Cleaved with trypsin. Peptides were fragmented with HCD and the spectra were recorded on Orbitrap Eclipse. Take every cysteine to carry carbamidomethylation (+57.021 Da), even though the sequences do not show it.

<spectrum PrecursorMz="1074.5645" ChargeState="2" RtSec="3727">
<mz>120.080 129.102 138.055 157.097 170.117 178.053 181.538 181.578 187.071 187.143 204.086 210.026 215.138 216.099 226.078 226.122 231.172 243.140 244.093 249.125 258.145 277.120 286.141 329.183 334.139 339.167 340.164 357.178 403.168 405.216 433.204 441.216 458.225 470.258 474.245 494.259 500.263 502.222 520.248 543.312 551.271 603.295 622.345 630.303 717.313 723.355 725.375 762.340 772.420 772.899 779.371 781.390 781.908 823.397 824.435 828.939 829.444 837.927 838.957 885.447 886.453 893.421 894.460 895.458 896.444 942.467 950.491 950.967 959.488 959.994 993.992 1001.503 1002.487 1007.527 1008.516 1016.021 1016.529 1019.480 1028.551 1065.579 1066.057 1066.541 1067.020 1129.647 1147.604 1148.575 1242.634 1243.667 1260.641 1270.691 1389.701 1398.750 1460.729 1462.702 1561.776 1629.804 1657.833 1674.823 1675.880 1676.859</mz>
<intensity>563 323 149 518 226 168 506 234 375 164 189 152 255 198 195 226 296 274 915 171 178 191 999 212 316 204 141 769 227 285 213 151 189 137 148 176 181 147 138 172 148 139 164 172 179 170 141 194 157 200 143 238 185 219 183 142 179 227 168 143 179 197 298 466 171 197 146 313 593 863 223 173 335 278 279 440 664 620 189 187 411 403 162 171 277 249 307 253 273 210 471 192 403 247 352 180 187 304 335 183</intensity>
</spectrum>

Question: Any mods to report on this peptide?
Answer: The answer is no.

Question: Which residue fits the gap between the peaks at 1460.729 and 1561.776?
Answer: Measured gap 101.047 versus residue mass 101.048: a match to threonine (T).

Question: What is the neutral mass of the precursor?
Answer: 2147.114 Da, from (m/z − 1.00728) × 2.

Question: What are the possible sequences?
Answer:
#1 VGEFSGANKEKLEATINELV, probability 99%

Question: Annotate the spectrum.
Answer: y2 +LV = 231.17, y10 = 1129.65, b2 +VG = 157.10, b3 +E = 286.14, b4 +F = 433.20, b5 +S = 520.25, b8 +GAN = 762.34, b10 +KE = 1019.48, b12 +KL = 1260.64, b13 +E = 1389.70, b14 +A = 1460.73, b15 +T = 1561.78, b15++ = 781.39, b16++ +I = 837.93, b18++ +NE = 959.49, b19++ +L = 1016.02, y19-NH3++ = 1016.53, b5-H2O = 502.22, b12-H2O = 1242.63, b16-NH3 = 1657.83, b16-H2O++ = 828.94, b17-NH3++ = 886.45, b18-H2O++ = 950.49, b18-NH3++ = 950.97, b19-NH3++ = 1007.53, a2 = 129.10, a3 = 258.15, a4 = 405.22, precursor-H2O++ = 1065.58, precursor-NH3++ = 1066.06, internal SGA = 216.10, internal TIN = 329.18, internal GEF = 334.14, internal INE-H2O = 339.17, internal INE = 357.18, internal TINE = 458.23, internal INEL = 470.26, imm F = 120.08, b16-H2O++ isotope = 829.44, b18++ isotope = 959.99

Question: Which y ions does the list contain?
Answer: y2 and y10.

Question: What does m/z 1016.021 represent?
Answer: m/z 1016.021: b19++, the first 19 residues (VGEFSGANKEKLEATINEL), charge 2+.